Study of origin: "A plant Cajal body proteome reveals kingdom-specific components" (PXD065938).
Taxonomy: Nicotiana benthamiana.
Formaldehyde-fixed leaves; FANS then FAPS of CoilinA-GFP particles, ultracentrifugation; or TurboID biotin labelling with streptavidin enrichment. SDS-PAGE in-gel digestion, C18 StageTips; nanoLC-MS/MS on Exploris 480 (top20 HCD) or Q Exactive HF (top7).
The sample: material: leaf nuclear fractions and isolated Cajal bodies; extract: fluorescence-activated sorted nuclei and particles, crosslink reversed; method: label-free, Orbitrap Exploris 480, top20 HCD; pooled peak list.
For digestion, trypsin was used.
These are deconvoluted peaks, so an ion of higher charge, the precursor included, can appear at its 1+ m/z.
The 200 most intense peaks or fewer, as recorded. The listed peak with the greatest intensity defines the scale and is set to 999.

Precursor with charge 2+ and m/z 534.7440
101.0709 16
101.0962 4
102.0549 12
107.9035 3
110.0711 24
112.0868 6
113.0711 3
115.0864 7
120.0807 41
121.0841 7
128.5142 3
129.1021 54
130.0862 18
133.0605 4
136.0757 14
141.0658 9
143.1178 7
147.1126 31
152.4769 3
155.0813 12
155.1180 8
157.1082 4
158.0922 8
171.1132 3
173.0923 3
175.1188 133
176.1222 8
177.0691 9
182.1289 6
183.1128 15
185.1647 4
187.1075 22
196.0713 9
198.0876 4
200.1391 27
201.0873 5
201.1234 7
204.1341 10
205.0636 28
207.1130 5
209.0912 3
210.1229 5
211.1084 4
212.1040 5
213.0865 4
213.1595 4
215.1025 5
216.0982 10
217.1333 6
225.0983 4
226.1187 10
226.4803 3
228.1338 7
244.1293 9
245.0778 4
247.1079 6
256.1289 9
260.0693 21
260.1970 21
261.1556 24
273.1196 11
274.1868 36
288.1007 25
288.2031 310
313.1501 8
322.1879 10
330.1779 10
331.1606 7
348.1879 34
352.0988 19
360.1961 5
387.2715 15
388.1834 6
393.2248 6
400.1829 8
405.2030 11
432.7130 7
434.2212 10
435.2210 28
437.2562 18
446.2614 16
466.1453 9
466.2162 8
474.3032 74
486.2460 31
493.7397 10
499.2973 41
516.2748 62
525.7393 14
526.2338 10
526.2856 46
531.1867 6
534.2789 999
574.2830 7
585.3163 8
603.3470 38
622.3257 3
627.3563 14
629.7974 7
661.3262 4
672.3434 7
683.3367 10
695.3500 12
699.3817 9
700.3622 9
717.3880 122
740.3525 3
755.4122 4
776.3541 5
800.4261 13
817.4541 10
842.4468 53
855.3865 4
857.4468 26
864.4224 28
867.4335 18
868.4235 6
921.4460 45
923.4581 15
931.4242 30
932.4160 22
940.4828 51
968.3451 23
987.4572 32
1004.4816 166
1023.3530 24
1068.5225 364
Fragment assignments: 175.12 (y1 +R), 274.19 (y2 +V), 387.27 (y3 +I), 474.30 (y4 +S), 603.35 (y5 +E), 717.39 (y6 +N), 864.42 (y7 +M[Oxidation]), 432.71 (y7²⁺), 921.45 (y8 +G), 205.06 (b2 +M[Oxidation]G), 352.10 (b3 +M[Oxidation]), 466.15 (b4 +N), 157.11 (y1-H2O), 158.09 (y1-NH3), 699.38 (y6-H2O), 700.36 (y6-NH3), 800.43 (y7-CH4SO), 857.45 (y8-CH4SO), 141.07 (b2-CH4SO), 288.10 (b3-CH4SO), 531.19 (b5-CH4SO), 177.07 (a2), 525.74 (precursor-H2O²⁺), 526.23 (precursor-NH3²⁺), 102.05 (E immonium), 112.09 (R-NH3 immonium), 176.12 (y1 iso1)
Sequence: M[Oxidation]GM[Oxidation]NESIVR (high, 99%)
Modified residues: oxidation on M1 and oxidation on M3 | Explained intensity: 19% | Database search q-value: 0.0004 | Measured neutral mass: 1067.473 Da